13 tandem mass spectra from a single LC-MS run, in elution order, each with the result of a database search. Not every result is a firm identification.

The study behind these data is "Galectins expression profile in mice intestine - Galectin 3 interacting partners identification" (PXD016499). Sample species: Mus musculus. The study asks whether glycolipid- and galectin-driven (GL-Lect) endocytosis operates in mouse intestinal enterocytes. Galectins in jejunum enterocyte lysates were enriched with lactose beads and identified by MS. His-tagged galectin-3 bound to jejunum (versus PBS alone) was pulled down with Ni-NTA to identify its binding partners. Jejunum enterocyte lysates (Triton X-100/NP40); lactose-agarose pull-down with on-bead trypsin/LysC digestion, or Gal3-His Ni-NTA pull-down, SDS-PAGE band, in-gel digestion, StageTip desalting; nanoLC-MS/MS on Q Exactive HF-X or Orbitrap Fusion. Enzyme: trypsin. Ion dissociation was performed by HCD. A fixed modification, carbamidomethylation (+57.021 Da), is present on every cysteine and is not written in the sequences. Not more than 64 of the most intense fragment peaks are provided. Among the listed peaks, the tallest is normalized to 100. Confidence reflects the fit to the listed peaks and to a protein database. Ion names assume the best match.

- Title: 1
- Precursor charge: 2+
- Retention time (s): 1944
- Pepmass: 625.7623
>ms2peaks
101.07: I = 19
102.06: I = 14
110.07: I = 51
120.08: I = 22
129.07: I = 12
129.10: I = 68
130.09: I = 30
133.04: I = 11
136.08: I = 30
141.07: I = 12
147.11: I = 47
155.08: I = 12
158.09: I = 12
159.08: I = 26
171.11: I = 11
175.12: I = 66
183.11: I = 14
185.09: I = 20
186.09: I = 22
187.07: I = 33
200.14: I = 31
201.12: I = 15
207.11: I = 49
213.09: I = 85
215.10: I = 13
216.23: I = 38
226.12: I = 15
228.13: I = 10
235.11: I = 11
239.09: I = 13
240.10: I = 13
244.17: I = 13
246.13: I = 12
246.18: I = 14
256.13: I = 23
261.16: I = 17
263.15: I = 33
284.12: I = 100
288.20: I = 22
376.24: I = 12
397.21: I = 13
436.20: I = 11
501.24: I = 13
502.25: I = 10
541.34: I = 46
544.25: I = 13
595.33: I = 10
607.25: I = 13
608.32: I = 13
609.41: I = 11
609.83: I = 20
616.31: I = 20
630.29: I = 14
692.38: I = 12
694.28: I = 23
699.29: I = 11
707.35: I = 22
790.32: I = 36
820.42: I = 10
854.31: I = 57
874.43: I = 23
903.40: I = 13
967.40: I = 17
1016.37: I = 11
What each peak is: immonium E at 102.06 | immonium C(cam) at 133.04 | y1-NH3 at 158.09 | y1 at 175.12 | a2 at 185.09 | b2 at 213.09 | a3 at 256.13 | b3 at 284.12 | b4 at 397.21 | y3 at 436.20 | y4-CH4SO at 501.24 | y5-CH4SO at 630.29 | y5 at 694.28 | y6-CH4SO at 790.32 | y6 at 854.31 | y7-CH4SO at 903.40 | y7 at 967.40
Proposed sequence: (+26.02)-EGALCEENM(+15.99)R, 0.90
Backbone bonds with an ion: 6 of 9
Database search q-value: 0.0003
Neutral mass: 1249.510 Da

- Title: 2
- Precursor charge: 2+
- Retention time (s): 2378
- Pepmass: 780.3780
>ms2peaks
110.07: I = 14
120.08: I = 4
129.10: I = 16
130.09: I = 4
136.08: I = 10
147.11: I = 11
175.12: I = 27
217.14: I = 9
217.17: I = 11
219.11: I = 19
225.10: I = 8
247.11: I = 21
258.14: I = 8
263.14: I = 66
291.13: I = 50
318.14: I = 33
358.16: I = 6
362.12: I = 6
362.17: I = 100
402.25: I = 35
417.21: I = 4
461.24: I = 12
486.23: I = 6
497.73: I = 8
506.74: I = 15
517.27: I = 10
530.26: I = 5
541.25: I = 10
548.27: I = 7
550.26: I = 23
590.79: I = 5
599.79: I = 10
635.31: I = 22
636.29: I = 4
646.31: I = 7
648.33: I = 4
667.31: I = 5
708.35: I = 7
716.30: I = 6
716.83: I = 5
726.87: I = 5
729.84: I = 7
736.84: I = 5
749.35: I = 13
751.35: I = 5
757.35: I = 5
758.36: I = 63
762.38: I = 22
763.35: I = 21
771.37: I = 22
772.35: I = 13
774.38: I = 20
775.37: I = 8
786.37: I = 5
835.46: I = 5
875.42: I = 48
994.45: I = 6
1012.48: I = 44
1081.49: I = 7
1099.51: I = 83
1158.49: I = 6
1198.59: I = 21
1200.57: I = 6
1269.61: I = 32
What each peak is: immonium H at 110.07 | immonium Y at 136.08 | y1 at 175.12 | internal-SH at 225.10 | internal-AVS at 258.14 | a2 at 263.14 | b2 at 291.13 | internal-EDL at 358.16 | b3 at 362.17 | y3 at 402.25 | b4 at 461.24 | y8-H2O²⁺ at 497.73 | y8²⁺ at 506.74 | y4 at 517.27 | b5-H2O at 530.26 | y9-H2O²⁺ at 541.25 | b5 at 548.27 | y9²⁺ at 550.26 | y10-H2O²⁺ at 590.79 | y10²⁺ at 599.79 | y11²⁺ at 635.31 | b11²⁺ at 636.29 | y5 at 646.31 | b6-H2O at 667.31 | y12²⁺ at 716.83 | y6-NH3 at 757.35 | prec-H2O²⁺ at 771.37 | y6 at 774.38 | b7 at 786.37 | y7 at 875.42 | y8-H2O at 994.45 | y8 at 1012.48 | y9-H2O at 1081.49 | y9 at 1099.51 | b10 at 1158.49 | y10 at 1198.59 | y11 at 1269.61
Proposed sequence: (+26.02)-TYAVSHTQEDLNR, 0.70
Neutral mass: 1558.741 Da

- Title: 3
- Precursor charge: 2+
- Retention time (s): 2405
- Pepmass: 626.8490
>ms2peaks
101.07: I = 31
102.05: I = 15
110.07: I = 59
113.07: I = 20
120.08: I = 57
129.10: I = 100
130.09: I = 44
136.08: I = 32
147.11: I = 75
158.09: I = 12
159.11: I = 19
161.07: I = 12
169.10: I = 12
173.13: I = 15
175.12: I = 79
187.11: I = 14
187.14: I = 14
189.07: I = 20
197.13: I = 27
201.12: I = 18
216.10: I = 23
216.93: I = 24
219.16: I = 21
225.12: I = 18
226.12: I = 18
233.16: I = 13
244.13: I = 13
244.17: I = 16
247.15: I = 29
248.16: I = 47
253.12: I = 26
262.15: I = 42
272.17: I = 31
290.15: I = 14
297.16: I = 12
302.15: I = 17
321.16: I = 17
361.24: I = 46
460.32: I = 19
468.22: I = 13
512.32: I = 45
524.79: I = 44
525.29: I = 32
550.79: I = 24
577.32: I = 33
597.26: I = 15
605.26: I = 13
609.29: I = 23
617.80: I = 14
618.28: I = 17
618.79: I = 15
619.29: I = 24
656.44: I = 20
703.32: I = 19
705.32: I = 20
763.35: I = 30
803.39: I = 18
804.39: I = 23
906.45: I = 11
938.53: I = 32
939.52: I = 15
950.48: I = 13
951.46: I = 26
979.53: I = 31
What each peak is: immonium Q at 101.07 | immonium E at 102.05 | immonium H at 110.07 | y1-H2O at 129.10 | y1-NH3 at 130.09 | y1 at 147.11 | a2 at 159.11 | b2-H2O at 169.10 | b2 at 187.11 | y2 at 248.16 | b3-H2O at 297.16 | y3 at 361.24 | y4 at 460.32 | y9-H2O²⁺ at 524.79 | y9-NH3²⁺ at 525.29 | y10²⁺ at 577.32 | b5 at 597.26 | y6 at 656.44 | y8 at 938.53
Proposed sequence: VSQEH(+15.99)PVVLTK, 0.75
Neutral mass: 1251.683 Da

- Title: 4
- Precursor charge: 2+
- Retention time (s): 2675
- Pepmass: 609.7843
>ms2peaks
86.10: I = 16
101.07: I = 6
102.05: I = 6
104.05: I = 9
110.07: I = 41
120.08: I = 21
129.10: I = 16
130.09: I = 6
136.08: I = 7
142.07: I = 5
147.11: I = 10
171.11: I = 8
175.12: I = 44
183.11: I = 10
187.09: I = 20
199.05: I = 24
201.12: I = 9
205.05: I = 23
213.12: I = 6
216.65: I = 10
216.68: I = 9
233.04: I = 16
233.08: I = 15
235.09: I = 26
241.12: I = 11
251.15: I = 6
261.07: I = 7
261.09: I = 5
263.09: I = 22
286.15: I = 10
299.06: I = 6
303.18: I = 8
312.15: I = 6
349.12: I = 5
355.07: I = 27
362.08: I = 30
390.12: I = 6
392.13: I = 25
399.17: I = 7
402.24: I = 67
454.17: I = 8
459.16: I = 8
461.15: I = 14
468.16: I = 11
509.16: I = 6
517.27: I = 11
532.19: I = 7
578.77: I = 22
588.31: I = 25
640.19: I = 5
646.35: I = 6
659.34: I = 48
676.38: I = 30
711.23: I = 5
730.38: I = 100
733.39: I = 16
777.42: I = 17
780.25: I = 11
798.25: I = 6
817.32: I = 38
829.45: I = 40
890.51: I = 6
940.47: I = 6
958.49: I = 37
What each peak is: none
Proposed sequence: none found
Neutral mass: 1217.554 Da

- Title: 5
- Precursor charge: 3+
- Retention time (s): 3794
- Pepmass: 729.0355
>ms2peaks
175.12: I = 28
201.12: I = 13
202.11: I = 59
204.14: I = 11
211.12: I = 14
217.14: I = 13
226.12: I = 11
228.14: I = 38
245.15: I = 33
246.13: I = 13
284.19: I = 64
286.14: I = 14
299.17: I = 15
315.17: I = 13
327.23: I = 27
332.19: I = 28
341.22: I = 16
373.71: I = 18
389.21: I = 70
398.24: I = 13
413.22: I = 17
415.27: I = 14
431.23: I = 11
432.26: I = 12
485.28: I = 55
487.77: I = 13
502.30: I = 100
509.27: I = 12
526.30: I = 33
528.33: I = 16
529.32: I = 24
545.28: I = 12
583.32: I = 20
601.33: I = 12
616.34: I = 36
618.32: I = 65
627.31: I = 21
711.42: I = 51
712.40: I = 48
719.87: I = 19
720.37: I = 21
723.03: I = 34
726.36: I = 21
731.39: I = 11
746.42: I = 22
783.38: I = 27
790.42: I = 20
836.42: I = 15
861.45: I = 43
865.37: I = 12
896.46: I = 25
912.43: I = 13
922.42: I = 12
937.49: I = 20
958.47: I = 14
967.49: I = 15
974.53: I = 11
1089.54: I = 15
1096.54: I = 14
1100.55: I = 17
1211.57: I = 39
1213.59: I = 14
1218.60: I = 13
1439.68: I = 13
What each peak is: none
Proposed sequence: unassigned
Neutral mass: 2184.085 Da

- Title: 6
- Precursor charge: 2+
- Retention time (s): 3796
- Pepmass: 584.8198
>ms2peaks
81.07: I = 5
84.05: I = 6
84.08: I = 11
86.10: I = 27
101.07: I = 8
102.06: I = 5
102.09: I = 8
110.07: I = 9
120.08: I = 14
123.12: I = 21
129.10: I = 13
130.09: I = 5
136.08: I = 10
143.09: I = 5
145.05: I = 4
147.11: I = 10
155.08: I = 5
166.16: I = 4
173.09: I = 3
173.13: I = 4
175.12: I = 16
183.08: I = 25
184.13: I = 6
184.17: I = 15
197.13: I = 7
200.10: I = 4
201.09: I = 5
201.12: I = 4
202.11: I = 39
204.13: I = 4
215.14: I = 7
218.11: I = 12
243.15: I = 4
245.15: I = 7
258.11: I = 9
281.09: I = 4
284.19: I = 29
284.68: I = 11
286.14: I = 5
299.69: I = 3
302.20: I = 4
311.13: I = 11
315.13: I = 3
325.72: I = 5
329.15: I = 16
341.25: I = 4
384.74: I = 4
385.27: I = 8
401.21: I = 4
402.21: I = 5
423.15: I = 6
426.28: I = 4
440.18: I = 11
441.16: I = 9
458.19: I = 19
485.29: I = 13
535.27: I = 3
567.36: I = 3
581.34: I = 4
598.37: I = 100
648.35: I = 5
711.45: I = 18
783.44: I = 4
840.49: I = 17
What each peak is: immonium E-H2O at 84.05 | immonium L/I at 86.10 | immonium Q at 101.07 | immonium E at 102.06 | a2 at 173.09 | y1 at 175.12 | b2-H2O at 183.08 | internal-PV at 197.13 | b2 at 201.09 | internal-QE at 258.11 | y5²⁺ at 299.69 | b3-H2O at 311.13 | internal-GQE at 315.13 | b3 at 329.15 | b4-H2O at 440.18 | b4-NH3 at 441.16 | b4 at 458.19 | y5-NH3 at 581.34 | y5 at 598.37 | y6 at 711.45 | y7 at 840.49
Proposed sequence: (+42.01)-TGQEIPVNLR, 0.80
Neutral mass: 1167.625 Da

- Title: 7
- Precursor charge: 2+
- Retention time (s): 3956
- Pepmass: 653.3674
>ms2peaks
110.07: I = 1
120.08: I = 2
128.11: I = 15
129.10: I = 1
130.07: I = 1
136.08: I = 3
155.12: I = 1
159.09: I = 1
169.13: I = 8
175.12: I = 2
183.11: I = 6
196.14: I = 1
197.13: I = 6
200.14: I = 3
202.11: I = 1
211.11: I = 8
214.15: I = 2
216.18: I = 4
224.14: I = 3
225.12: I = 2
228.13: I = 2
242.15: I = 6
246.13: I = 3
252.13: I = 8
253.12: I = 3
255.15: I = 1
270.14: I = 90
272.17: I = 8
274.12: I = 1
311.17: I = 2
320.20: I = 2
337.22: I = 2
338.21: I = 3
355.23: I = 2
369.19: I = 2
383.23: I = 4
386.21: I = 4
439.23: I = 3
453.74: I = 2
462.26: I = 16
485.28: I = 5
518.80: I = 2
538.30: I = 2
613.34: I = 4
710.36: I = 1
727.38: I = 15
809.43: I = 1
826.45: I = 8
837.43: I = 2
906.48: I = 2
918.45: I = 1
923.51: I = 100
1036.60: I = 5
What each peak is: a1 at 128.11 | internal-PV-CO at 169.13 | y1 at 175.12 | internal-PV at 197.13 | internal-NI-CO at 200.14 | internal-NI at 228.13 | a2 at 242.15 | b2-H2O at 252.13 | b2-NH3 at 253.12 | y2-NH3 at 255.15 | b2 at 270.14 | y2 at 272.17 | internal-PVN at 311.17 | a3 at 355.23 | y3-NH3 at 369.19 | b3 at 383.23 | y3 at 386.21 | internal-PVNQ at 439.23 | y8-NH3²⁺ at 453.74 | y8²⁺ at 462.26 | y4 at 485.28 | y9²⁺ at 518.80 | internal-PVNQV at 538.30 | y5 at 613.34 | y6-NH3 at 710.36 | y6 at 727.38 | y7 at 826.45 | y8-NH3 at 906.48 | y8 at 923.51 | y9 at 1036.60
Proposed sequence: (+42.01)-LNIPVNQVNPR, 0.80
Neutral mass: 1304.720 Da

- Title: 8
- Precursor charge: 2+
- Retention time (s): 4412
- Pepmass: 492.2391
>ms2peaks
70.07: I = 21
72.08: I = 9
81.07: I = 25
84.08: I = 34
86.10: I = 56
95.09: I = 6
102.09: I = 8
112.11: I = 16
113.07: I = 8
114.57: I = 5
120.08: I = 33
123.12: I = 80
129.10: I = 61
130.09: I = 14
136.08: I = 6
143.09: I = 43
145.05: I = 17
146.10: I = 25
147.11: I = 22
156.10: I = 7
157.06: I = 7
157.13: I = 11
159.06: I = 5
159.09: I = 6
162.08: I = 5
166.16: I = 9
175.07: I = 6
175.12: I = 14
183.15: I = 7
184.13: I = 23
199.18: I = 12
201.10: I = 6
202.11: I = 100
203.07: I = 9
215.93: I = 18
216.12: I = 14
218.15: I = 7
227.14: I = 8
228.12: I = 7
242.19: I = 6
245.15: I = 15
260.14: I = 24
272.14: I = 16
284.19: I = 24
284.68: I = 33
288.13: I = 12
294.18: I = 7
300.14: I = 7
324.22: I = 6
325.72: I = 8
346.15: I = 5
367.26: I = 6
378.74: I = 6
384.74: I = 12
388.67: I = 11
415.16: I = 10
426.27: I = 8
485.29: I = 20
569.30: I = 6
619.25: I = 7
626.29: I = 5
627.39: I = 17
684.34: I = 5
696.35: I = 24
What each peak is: immonium K-NH3 at 84.08 | immonium L/I at 86.10 | a1 at 112.11 | immonium F at 120.08 | y1-H2O at 129.10 | y1-NH3 at 130.09 | y1 at 147.11 | y2 at 218.15 | a2 at 272.14 | b2 at 300.14 | b3 at 415.16 | y5 at 569.30 | b5 at 619.25 | y6 at 684.34
Proposed sequence: (+26.02)-ICDFGFAK, 0.40
Neutral mass: 982.464 Da

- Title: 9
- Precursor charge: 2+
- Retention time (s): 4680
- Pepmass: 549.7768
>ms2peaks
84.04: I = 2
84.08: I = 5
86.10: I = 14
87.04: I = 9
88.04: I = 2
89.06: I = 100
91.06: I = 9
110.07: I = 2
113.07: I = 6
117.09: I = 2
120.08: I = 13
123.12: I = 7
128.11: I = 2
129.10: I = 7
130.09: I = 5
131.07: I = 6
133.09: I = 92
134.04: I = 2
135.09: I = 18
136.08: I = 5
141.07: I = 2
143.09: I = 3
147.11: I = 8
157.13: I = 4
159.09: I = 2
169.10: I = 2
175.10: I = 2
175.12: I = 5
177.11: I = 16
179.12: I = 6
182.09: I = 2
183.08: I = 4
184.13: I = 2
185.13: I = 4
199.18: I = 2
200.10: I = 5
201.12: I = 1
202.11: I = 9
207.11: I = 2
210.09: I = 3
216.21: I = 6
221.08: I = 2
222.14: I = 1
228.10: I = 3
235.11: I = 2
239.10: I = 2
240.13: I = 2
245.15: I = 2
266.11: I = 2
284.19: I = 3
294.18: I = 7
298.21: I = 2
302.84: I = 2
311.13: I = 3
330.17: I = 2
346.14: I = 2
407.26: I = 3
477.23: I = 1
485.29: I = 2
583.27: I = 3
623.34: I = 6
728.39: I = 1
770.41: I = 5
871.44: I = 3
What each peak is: immonium E-H2O at 84.04 | immonium K-NH3 at 84.08 | immonium L/I at 86.10 | a1 at 113.07 | immonium F at 120.08 | y1-H2O at 129.10 | y1-NH3 at 130.09 | b1 at 141.07 | y1 at 147.11 | a2 at 200.10 | b2-H2O at 210.09 | b2 at 228.10 | y2 at 294.18 | b3-H2O at 311.13 | y3 at 407.26 | y5 at 623.34 | y6 at 770.41
Proposed sequence: (+26.02)-NSTFSELFK, 0.75
Neutral mass: 1097.539 Da

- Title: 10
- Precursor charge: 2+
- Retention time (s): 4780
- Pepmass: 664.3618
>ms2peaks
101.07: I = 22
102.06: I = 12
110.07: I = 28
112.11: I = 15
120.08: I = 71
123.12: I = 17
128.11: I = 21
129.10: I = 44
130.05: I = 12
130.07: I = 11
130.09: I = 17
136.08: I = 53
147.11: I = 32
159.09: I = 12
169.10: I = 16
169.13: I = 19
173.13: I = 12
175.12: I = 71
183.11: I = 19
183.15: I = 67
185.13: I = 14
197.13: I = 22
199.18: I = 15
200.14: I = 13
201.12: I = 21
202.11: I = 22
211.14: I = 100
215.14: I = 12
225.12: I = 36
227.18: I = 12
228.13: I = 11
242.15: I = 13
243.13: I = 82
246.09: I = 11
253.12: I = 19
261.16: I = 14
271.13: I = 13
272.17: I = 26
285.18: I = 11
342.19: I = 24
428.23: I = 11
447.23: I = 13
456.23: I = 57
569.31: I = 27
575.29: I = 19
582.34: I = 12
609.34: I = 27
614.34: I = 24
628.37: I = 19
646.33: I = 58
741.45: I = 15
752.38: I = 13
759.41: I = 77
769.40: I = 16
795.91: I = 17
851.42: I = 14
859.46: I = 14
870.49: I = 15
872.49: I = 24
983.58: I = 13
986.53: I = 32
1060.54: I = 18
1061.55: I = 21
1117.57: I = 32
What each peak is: immonium Q at 101.07 | a1 at 112.11 | y1 at 175.12 | a2 at 183.15 | b2 at 211.14 | b3 at 342.19 | y8-NH3²⁺ at 428.23 | y4 at 447.23 | b4 at 456.23 | b5 at 569.31 | y5 at 575.29 | y6 at 646.33 | y7 at 759.41 | y8 at 872.49 | y9 at 986.53 | y10 at 1117.57
Proposed sequence: (+26.02)-LAMNILAQNASR, 0.90
Backbone bonds with an ion: 8 of 11
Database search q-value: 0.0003
Neutral mass: 1326.709 Da

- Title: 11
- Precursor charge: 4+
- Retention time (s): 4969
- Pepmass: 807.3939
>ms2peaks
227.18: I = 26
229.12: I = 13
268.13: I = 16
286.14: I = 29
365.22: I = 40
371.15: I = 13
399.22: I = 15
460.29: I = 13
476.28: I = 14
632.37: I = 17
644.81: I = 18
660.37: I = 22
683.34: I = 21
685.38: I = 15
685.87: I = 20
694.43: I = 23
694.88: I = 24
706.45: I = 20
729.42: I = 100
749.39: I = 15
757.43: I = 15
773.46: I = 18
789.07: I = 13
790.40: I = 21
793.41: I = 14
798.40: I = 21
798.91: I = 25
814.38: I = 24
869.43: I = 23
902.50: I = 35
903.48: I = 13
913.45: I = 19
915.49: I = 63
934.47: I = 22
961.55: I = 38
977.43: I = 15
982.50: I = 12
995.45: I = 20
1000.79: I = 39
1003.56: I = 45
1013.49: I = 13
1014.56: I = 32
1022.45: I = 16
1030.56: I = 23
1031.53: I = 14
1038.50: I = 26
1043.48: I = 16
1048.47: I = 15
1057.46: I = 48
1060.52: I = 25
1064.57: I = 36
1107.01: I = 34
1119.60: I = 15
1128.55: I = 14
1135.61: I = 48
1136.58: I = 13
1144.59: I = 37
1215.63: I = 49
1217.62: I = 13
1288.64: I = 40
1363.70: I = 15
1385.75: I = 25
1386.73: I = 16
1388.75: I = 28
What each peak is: b2 at 227.18 | internal-VGE-H2O at 268.13 | internal-VGE at 286.14 | y7²⁺ at 365.22 | y4 at 476.28 | y6 at 632.37 | y7 at 729.42 | b7-H2O at 790.40 | y9 at 915.49 | b18-H2O²⁺ at 977.43 | y21²⁺ at 982.50 | y29³⁺ at 1000.79 | y10 at 1014.56 | y30³⁺ at 1038.50 | b20-H2O²⁺ at 1048.47 | b20²⁺ at 1057.46 | b21²⁺ at 1107.01 | y23²⁺ at 1128.55
Proposed sequence: ILTVEDHYYEGGIGEAVSAAVVGEPGVTVTR with a calcium ion in place of two protons (+37.947 Da) (unlocalised), 0.40
Neutral mass: 3225.546 Da

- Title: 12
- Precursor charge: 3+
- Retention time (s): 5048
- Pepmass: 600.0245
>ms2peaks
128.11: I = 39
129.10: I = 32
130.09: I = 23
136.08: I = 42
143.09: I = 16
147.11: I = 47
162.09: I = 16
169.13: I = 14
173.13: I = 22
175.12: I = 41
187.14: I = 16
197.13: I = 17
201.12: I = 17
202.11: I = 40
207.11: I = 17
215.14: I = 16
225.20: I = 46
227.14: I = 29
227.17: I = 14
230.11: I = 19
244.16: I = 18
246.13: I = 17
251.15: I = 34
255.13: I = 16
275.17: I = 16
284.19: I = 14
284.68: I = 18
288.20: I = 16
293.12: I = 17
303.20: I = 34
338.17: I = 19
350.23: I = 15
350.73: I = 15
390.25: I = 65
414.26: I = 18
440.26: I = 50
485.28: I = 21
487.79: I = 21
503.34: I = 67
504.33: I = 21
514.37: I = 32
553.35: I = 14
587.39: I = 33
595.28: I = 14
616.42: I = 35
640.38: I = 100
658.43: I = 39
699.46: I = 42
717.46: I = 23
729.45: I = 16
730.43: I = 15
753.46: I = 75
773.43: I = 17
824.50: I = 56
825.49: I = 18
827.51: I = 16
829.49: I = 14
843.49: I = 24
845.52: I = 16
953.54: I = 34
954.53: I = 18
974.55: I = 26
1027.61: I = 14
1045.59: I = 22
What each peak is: y1-H2O at 129.10 | y1-NH3 at 130.09 | y1 at 147.11 | internal-LS-CO at 173.13 | internal-LT-CO at 187.14 | internal-LT-H2O at 197.13 | internal-LS at 201.12 | internal-LT at 215.14 | a2 at 225.20 | internal-LL at 227.17 | internal-TQ at 230.11 | internal-LH at 251.15 | y3 at 303.20 | b6-H2O²⁺ at 350.23 | b3 at 390.25 | b7-H2O²⁺ at 414.26 | y4 at 440.26 | b8²⁺ at 487.79 | b4 at 503.34 | y5 at 553.35 | b5 at 616.42 | y6 at 640.38 | b6-H2O at 699.46 | b6 at 717.46 | y7 at 753.46 | y14²⁺ at 773.43 | y8 at 824.50 | b7-H2O at 827.51 | b7 at 845.52 | y9 at 953.54 | b8 at 974.55 | b9-H2O at 1027.61 | b9 at 1045.59
Proposed sequence: (+26.02)-ILHLLTQEALSIHGVK, 0.80
Neutral mass: 1797.052 Da

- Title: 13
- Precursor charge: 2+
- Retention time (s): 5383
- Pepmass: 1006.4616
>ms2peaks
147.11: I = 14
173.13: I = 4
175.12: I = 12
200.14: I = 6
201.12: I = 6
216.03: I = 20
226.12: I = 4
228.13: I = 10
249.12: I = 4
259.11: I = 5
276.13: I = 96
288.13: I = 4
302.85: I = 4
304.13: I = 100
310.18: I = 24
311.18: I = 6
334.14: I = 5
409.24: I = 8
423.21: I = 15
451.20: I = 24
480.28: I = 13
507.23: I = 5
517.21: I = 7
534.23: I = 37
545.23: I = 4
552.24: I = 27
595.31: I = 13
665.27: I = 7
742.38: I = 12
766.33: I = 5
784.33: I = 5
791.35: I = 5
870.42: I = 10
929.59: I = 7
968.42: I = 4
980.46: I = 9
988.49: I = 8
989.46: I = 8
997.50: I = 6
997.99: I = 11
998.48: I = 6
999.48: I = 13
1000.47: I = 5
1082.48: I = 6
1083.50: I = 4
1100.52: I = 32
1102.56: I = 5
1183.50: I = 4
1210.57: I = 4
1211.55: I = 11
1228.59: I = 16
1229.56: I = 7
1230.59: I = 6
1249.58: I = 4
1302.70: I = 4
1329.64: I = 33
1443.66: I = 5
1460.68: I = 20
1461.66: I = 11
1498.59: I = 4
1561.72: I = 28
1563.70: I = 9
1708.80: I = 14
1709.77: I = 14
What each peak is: y1 at 147.11 | internal-FT at 249.12 | a2 at 276.13 | b2 at 304.13 | y2 at 310.18 | internal-FDA at 334.14 | y3 at 409.24 | a3 at 423.21 | b3 at 451.20 | y4 at 480.28 | b4-H2O at 534.23 | b4 at 552.24 | y5 at 595.31 | b5-H2O at 665.27 | y6 at 742.38 | b6-H2O at 766.33 | b6 at 784.33 | y7 at 870.42 | y8 at 999.48 | y9-NH3 at 1083.50 | y9 at 1100.52 | y10-H2O at 1210.57 | y10-NH3 at 1211.55 | y10 at 1228.59 | y11 at 1329.64 | y12-NH3 at 1443.66 | y12 at 1460.68 | y13 at 1561.72 | y14 at 1708.80
Proposed sequence: (+26.02)-NYFTMTQTEQFDAVYK, 0.90
Backbone bonds with an ion: 14 of 15
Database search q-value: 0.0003
Neutral mass: 2010.909 Da